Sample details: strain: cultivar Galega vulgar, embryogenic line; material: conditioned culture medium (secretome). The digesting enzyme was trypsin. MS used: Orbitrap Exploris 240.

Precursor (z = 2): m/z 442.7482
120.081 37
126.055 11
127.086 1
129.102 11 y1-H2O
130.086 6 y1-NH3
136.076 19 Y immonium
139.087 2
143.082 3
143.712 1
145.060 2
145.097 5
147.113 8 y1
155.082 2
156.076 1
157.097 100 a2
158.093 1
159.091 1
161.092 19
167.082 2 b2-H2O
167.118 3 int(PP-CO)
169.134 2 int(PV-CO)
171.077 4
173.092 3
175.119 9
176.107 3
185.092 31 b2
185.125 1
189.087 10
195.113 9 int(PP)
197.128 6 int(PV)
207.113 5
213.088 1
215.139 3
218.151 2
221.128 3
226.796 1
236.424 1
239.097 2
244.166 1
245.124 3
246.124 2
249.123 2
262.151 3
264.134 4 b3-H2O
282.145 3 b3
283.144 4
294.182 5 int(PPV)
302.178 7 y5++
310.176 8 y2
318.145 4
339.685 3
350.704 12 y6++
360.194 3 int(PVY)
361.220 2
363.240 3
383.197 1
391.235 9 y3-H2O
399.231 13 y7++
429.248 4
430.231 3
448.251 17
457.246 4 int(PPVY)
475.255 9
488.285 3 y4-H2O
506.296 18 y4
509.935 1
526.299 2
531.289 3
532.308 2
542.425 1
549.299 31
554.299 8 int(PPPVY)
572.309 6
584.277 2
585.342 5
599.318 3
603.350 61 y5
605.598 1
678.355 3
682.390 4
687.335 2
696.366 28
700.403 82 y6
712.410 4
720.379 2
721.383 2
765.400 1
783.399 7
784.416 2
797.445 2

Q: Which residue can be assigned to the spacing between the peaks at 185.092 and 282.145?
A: They sit 97.053 apart, and that matches proline (P) (residue mass 97.053).

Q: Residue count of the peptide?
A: 8 residues long.

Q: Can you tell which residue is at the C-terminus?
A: Lysine, symbol K.

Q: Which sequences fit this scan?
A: SPPPPVYK, probability 99%

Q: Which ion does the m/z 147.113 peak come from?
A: m/z 147.113 represents y1, namely the last residue (K), charge 1+.

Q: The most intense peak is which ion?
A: At m/z 157.097 the ion is a2, which denotes the first 2 residues (SP), charge 1+, minus CO.

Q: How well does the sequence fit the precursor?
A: m/z (calc) = 442.7475; error = +1.7 ppm.

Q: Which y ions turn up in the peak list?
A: y1, y2, y4, y5, y6 and y7.